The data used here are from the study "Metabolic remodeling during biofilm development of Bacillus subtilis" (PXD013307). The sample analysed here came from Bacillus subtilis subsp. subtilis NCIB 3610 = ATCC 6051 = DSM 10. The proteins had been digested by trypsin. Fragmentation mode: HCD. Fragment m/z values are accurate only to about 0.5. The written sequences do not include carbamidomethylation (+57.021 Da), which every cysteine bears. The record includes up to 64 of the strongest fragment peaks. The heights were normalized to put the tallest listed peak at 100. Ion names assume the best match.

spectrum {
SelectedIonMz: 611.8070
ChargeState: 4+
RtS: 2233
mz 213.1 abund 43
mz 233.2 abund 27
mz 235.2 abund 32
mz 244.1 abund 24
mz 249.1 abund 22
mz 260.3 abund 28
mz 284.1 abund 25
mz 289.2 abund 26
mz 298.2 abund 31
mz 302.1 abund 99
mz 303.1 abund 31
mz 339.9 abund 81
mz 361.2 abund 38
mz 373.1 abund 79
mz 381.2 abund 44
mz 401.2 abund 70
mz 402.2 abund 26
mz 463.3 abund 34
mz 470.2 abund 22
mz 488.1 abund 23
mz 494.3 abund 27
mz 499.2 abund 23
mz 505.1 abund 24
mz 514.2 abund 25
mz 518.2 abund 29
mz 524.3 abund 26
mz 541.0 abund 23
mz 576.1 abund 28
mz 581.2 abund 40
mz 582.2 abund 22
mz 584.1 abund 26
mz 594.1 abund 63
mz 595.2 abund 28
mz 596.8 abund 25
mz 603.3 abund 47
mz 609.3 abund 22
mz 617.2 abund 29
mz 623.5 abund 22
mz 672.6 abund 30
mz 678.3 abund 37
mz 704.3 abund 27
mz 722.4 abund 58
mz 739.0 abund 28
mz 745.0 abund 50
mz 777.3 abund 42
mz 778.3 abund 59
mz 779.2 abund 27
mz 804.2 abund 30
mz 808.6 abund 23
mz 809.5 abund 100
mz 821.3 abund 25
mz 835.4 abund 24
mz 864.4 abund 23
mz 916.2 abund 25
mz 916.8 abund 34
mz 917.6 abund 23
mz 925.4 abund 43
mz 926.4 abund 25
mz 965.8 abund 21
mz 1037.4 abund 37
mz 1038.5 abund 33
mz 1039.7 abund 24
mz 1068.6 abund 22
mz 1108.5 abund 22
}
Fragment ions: y2 (260.3) | y3 (361.2) | y4 (524.3) | y5 (581.2) | y6 (678.3) | y12 (1108.5) | y13 2+ (623.5) | y19 2+ (916.8) | y20 2+ (965.8) | b2 (213.1) | b5 (514.2)
Match: VIPGFVSQGGCPHGTGTGGPGYTIK (very high)
Theoretical neutral mass: 2443.1954 Da
Share of listed intensity explained: 15%
Organism: Bacillus subtilis
Neutral mass: 2443.199 Da
Residues the ladder does not order: V1-I2, P3-F5, S7-P12, G14-G19, I24-K25